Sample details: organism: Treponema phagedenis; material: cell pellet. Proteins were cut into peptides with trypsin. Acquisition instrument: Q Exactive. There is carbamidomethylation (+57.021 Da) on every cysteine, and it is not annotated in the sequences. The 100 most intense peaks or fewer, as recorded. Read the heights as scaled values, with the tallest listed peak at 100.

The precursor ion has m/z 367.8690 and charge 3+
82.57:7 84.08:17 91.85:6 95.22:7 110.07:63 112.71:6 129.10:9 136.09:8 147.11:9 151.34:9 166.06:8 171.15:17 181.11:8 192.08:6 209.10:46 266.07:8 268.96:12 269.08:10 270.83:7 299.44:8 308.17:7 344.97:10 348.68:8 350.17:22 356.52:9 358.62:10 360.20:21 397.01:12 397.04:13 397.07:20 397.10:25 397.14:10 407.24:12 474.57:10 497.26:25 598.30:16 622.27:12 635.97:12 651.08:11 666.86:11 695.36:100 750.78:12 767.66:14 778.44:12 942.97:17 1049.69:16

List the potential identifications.
AHVVPTHQGR
Match probability: 99%

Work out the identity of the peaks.
y3 (360.20); y4 (497.26); y5 (598.30); y6 (695.36); b2 (209.10); b3 (308.17); b4 (407.24); a2 (181.11); immonium H (110.07)

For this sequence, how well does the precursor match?
We calculate m/z 367.8686, so the error is +1.1 ppm.

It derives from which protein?
Tyrosine phenol-lyase (tpl, A0A0B7GY79, Treponema phagedenis), residues 97 to 106.

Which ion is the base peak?
m/z 695.36 is assigned as y6, that is, the last 6 residues (PTHQGR), charge 1+.

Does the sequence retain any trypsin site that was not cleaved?
Zero missed sites.